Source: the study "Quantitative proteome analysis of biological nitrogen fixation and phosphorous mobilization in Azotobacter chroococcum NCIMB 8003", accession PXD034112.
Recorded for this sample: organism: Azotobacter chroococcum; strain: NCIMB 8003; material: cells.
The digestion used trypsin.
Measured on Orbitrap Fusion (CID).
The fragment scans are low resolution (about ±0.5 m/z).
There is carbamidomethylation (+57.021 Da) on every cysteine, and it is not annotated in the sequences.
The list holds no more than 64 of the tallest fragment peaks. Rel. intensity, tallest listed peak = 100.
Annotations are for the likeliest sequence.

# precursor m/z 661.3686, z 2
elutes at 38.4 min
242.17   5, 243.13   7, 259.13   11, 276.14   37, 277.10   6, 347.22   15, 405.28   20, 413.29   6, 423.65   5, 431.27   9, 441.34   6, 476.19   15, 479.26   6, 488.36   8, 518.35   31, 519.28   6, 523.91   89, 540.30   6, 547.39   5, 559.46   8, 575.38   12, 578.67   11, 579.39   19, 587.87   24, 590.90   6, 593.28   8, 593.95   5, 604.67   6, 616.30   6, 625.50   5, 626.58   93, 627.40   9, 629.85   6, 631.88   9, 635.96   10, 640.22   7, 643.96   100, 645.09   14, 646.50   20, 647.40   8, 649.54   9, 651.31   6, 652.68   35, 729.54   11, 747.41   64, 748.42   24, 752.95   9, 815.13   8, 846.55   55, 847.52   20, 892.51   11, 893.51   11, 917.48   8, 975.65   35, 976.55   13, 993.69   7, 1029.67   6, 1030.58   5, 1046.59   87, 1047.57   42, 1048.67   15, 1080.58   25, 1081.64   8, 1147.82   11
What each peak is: [(405.28, "y3 +TER"), (518.35, "y4 +L"), (646.50, "y5 +K"), (747.41, "y6 +T"), (846.55, "y7 +V"), (975.65, "y8 +E"), (488.36, "y8(2+)"), (1046.59, "y9 +A"), (523.91, "y9(2+)"), (587.87, "y10(2+) +Q"), (276.14, "b2 +FQ"), (347.22, "b3 +A"), (476.19, "b4 +E"), (575.38, "b5 +V"), (917.48, "b8 +TKL"), (729.54, "y6-H2O"), (1029.67, "y9-NH3"), (259.13, "b2-NH3"), (547.39, "a5"), (652.68, "p-H2O(2+)"), (519.28, "y4 M+1"), (647.40, "y5 M+1"), (748.42, "y6 M+1"), (847.52, "y7 M+1"), (976.55, "y8 M+1"), (1047.57, "y9 M+1")]
Call: FQAEVTKLTER (prob. 0.99)
Molecular formula: C58H96N16O19 | Error: +14.3 ppm | Bond coverage: 8 of 10 | Neutral mass: 1320.723 Da | Residues the ladder does not order: T9-R11